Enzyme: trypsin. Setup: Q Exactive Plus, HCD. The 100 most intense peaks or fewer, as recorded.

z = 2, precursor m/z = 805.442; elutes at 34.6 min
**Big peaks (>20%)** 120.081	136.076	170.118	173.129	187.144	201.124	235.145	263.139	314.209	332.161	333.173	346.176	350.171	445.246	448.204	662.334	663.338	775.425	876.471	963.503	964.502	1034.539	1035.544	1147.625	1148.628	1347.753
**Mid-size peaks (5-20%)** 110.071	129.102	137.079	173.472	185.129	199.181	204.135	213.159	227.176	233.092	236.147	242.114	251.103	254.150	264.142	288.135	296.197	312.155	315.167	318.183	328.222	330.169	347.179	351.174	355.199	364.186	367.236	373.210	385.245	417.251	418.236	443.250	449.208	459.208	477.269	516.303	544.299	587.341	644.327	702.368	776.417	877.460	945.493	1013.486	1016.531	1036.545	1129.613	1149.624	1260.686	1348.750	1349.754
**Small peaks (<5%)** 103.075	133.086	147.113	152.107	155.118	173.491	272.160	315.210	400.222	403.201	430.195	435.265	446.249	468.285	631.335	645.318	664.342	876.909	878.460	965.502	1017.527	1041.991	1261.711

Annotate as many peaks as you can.
129.102: y1-H2O
136.076: Y immonium
137.079: Y immonium 13C
147.113: y1
173.129: int. SI-CO
185.129: int. LA
199.181: int. IL-CO
201.124: int. SI
204.135: y2
227.176: int. IL
233.092: int. YS-H2O
235.145: a2
236.147: a2 13C
251.103: int. YS
254.150: int. LAS-H2O
263.139: b2
264.142: b2 13C
272.160: int. LAS
296.197: int. SIL-H2O
314.209: int. SIL
315.167: y3-H2O
315.210: int. SIL 13C
328.222: int. LK[hydroxyisobutyryl]
330.169: int. K[hydroxyisobutyryl]D
332.161: b3-H2O
333.173: y3
346.176: int. YSI-H2O
347.179: int. YSI-H2O 13C
350.171: b3
351.174: b3 13C
364.186: int. YSI
373.210: int. LAST
385.245: int. SILA
430.195: y4-H2O
443.250: int. LK[hydroxyisobutyryl]D
445.246: b4-H2O
446.249: b4-H2O 13C
448.204: y4
449.208: y4 13C
459.208: int. K[hydroxyisobutyryl]DE
477.269: int. YSIL
516.303: int. STLK[hydroxyisobutyryl]
544.299: int. TLK[hydroxyisobutyryl]D
644.327: y5-H2O
645.318: y5-NH3
662.334: y5
663.338: y5 13C
664.342: y5 13C2
775.425: y6
876.471: y7
945.493: y8-H2O
963.503: y8
964.502: y8 13C
965.502: y8 13C2
1016.531: y9-H2O
1017.527: y9-H2O 13C
1034.539: y9
1035.544: y9 13C
1036.545: y9 13C2
1129.613: y10-H2O
1147.625: y10
1148.628: y10 13C
1149.624: y10 13C2
1347.753: y12
1348.750: y12 13C
1349.754: y12 13C2

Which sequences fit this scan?
VYSILASTLK[hydroxyisobutyryl]DEGK
Confidence in the match: 90%